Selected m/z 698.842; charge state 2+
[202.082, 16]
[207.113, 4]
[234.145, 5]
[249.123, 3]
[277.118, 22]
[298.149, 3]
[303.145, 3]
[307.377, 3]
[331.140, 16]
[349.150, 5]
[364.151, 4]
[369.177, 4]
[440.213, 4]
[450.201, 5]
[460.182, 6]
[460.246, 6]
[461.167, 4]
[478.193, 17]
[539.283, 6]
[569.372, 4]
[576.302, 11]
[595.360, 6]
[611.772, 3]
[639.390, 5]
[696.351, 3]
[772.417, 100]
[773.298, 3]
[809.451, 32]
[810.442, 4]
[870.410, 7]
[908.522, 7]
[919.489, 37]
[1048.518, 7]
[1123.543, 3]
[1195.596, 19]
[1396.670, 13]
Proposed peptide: [Carbamidomethyl]-GSFEFPVGDAVSK (55%)
Observed mass: 1395.669 Da
Matched peaks:
202.082 b2
234.145 y2
249.123 int FE-CO
277.118 int FE
331.140 b3-H2O
349.150 b3
364.151 int SFE
369.177 int PVGD
440.213 int PVGDA
450.201 a4
460.182 b4-H2O
460.246 y9++
478.193 b4
539.283 int PVGDAV
576.302 y6
772.417 y8
919.489 y9
1048.518 y10
1195.596 y11
1396.670 parent

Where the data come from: The sample material stems from Homo sapiens. Conditions of this sample: material: cerebrospinal fluid. Proteolytic enzyme: trypsin. For these measurements the instrument was Q Exactive. Charge deconvolution was applied to those fragments whose charge was readable.